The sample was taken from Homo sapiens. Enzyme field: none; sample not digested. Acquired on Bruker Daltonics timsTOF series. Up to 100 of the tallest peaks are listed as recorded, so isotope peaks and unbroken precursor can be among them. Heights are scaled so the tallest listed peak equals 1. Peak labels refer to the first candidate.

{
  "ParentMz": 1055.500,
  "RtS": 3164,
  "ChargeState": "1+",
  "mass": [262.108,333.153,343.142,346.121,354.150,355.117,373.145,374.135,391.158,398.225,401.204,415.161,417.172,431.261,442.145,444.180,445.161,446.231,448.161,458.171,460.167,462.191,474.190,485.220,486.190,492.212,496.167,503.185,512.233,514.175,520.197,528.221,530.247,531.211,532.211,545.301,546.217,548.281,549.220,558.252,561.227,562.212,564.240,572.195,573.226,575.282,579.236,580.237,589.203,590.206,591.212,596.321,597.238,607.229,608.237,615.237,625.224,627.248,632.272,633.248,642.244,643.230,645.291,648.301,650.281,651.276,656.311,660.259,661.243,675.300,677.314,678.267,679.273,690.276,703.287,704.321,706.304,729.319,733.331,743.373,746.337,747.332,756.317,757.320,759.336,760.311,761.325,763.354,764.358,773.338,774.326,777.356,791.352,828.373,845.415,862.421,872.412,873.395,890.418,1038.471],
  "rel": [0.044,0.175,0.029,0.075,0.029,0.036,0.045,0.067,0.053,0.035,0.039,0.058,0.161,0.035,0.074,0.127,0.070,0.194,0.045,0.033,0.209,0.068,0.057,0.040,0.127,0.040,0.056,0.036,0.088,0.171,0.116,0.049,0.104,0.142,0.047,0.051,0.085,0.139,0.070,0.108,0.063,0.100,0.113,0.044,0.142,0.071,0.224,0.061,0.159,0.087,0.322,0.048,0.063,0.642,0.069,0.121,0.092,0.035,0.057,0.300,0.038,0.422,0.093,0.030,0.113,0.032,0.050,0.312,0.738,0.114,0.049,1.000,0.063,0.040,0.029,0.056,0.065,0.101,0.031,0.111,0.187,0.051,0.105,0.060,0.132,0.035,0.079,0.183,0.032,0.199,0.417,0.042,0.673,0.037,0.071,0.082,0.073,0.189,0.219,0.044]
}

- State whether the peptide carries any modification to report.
  No reportable modification.

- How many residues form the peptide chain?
  9 residues long.

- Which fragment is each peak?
  346.121 = b3 +SEE; 460.167 = b4 +N; 607.229 = b5 +F; 678.267 = b6 +A; 791.352 = b7 +I; 890.418 = b8 +V; 431.261 = y4-H2O; 660.259 = b6-H2O; 661.243 = b6-NH3; 773.338 = b7-H2O; 774.326 = b7-NH3; 872.412 = b8-H2O; 873.395 = b8-NH3; 579.236 = a5; 650.281 = a6; 763.354 = a7; 862.421 = a8; 1038.471 = p-NH3; 333.153 = NFA internal; 373.145 = ENF-H2O internal; 391.158 = ENF internal; 446.231 = NFAI internal; 462.191 = ENFA internal; 520.197 = EENF internal; 580.237 = a5 13C; 608.237 = b5 13C; 651.276 = a6 13C; 679.273 = b6 13C; 764.358 = a7 13C

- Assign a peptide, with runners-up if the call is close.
    SEENFAIVF (very high)

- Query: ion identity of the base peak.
  The ion at m/z 678.267 is b6, corresponding to the first 6 residues (SEENFA), charge 1+.